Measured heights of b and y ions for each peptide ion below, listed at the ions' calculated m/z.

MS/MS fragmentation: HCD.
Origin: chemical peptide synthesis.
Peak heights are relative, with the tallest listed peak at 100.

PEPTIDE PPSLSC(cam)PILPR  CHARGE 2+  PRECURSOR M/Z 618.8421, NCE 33
  175.119;8 y1
  195.113;10 b2
  272.172;26 y2
  282.145;13 b3
  378.215;3 y6 2+
  385.256;10 y3
  395.229;11 b4
  482.261;6 b5
  498.340;2 y4
  570.316;100 y10 2+
  595.393;70 y5
  642.292;9 b6
  755.423;34 y6
  842.455;74 y7
  852.428;7 b8
  955.539;35 y8
  965.512;10 b9
  1042.571;68 y9
  1139.624;72 y10

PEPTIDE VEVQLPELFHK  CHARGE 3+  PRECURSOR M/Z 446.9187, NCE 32
  147.113;7 y1
  229.118;65 b2
  272.666;2 y4 2+
  284.172;33 y2
  328.187;12 b3
  385.713;23 y6 2+
  431.240;18 y3
  442.255;4 y7 2+
  456.245;9 b4
  544.324;17 y4
  569.329;4 b5
  673.367;14 y5
  770.420;100 y6
  883.504;24 y7
  1011.562;2 y8

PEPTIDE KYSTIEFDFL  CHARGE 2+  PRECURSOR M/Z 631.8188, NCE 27
  132.102;25 y1
  279.170;34 y2
  292.166;3 b2
  379.198;3 b3
  394.197;3 y3
  435.224;1 b7 2+
  480.245;3 b4
  492.737;6 b8 2+
  541.266;3 y4
  566.271;1 b9 2+
  593.329;18 b5
  670.308;3 y5
  722.372;27 b6
  869.440;15 b7
  971.472;1 y8
  984.467;100 b8
  1131.536;39 b9

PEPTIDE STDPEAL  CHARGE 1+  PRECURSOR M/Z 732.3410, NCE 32
  132.102;6 y1
  189.087;3 b2
  203.139;6 y2
  304.114;17 b3
  332.182;8 y3
  401.167;12 b4
  429.234;100 y4
  530.209;22 b5
  544.261;8 y5
  601.246;41 b6

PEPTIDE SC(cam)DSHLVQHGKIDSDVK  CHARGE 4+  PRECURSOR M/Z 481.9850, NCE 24
  147.113;8 y1
  246.181;54 y2
  248.070;12 b2
  363.097;4 b3
  521.614;15 y14 3+
  559.957;81 y15 3+
  560.586;100 b15 3+
  561.243;31 b10 2+
  613.300;42 y16 3+
  669.872;8 y12 2+

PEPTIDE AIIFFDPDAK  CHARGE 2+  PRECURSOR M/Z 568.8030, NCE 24
  185.128;61 b2
  218.150;6 y2
  298.213;34 b3
  420.200;4 y7 2+
  430.230;28 y4
  445.281;6 b4
  476.742;34 y8 2+
  545.257;12 y5
  592.349;2 b5
  692.325;70 y6
  707.376;1 b6
  839.393;100 y7
  952.477;68 y8

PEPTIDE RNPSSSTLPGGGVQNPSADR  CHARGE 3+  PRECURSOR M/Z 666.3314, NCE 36
  175.119;41 y1
  228.122;2 b4 2+
  271.151;9 b2
  273.138;9 y5 2+
  290.146;7 y2
  330.159;2 y6 2+
  361.183;8 y3
  365.678;1 b7 2+
  448.215;11 y4
  455.236;5 b4
  529.255;3 y11 2+
  542.268;16 b5
  545.268;100 y5
  577.781;59 y12 2+
  629.300;9 b6
  634.323;2 y13 2+
  659.311;53 y6
  730.348;94 b7
  787.369;63 y7
  843.432;93 b8
  886.438;12 y8
  943.459;19 y9
  997.506;4 b10
  1000.481;27 y10
  1054.528;4 b11
  1057.502;62 y11
  1111.549;20 b12
  1154.555;98 y12
  1210.617;3 b13

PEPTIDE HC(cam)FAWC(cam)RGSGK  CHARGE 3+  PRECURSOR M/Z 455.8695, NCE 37
  147.113;56 y1
  204.134;20 y2
  291.166;7 y3
  298.097;100 b2
  348.188;19 y4
  425.703;10 y7 2+
  445.165;39 b3
  461.222;13 y8 2+
  504.289;21 y5
  516.202;29 b4
  534.756;4 y9 2+
  581.737;4 b9 2+
  610.248;6 b10 2+
  664.320;74 y6
  702.282;6 b5
  850.399;74 y7
  921.436;81 y8
  1068.504;10 y9

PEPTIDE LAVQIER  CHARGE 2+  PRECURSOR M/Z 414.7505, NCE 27
  175.119;18 y1
  185.128;96 b2
  273.156;7 y4 2+
  284.197;8 b3
  304.162;13 y2
  322.690;32 y5 2+
  358.208;1 y6 2+
  412.255;3 b4
  417.246;55 y3
  545.304;80 y4
  644.373;100 y5
  715.410;53 y6

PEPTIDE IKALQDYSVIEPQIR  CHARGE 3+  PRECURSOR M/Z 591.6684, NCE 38
  175.119;12 y1
  242.186;3 b2
  257.161;11 y4 2+
  288.203;5 y2
  313.223;3 b3
  416.262;6 y3
  513.314;100 y4
  554.366;2 b5
  642.357;30 y5
  669.393;7 b6
  755.441;39 y6
  832.456;2 b7
  854.509;7 y7
  919.488;5 b8
  941.541;6 y8
  1018.557;5 b9

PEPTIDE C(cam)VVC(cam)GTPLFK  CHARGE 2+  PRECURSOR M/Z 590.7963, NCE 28
  147.113;8 y1
  260.106;82 b2
  294.181;8 y2
  359.175;24 b3
  411.713;5 y7 2+
  461.247;9 y8 2+
  504.318;25 y4
  519.205;4 b4
  605.366;4 y5
  662.387;28 y6
  677.275;2 b6
  822.418;64 y7
  887.411;1 b8
  921.486;100 y8
  1020.555;4 y9